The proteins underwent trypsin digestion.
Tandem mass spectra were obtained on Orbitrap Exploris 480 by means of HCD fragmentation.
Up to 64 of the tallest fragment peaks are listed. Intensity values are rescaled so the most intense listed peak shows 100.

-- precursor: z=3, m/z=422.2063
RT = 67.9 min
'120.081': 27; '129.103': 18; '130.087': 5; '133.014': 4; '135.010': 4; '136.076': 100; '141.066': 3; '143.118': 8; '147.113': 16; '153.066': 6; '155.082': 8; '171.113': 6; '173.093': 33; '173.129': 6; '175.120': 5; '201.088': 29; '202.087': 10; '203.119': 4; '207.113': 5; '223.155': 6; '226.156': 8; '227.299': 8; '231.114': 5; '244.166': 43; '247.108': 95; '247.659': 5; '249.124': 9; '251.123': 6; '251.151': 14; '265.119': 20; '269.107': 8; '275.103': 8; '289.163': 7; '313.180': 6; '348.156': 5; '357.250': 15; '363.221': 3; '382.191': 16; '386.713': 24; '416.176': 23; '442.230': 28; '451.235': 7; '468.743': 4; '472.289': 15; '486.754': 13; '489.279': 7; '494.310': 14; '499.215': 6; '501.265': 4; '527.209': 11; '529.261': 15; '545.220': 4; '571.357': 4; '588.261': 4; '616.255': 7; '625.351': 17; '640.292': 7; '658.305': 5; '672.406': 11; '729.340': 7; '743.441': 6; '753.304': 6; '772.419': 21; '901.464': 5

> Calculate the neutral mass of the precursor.
1263.597 Da. Working: subtract the proton mass 1.00728 from the m/z, then multiply by 3.

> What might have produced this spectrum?
1. EYAEFMHLPK, 0.99

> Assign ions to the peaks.
120.081 [immonium F], 129.103 [y1-H2O], 130.087 [y1-NH3], 136.076 [immonium Y], 147.113 [y1], 173.093 [int. AE-CO], 201.088 [int. AE], 223.155 [int. HL-CO], 226.156 [y2-H2O], 244.166 [y2], 247.659 [y4(2+)], 251.151 [int. HL], 265.119 [a2], 269.107 [int. MH], 275.103 [b2-H2O], 313.180 [y5(2+)], 348.156 [int. AEF], 357.250 [y3], 382.191 [int. MHL], 386.713 [y6(2+)], 416.176 [int. FMH], 442.230 [y7-H2O(2+)], 451.235 [y7(2+)], 486.754 [y8(2+)], 494.310 [y4], 529.261 [int. FMHL], 545.220 [int. EFMH], 625.351 [y5], 772.419 [y6], 901.464 [y7]

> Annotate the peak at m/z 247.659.
m/z 247.659 is labelled y4(2+), which refers to the last 4 residues (HLPK), charge 2+.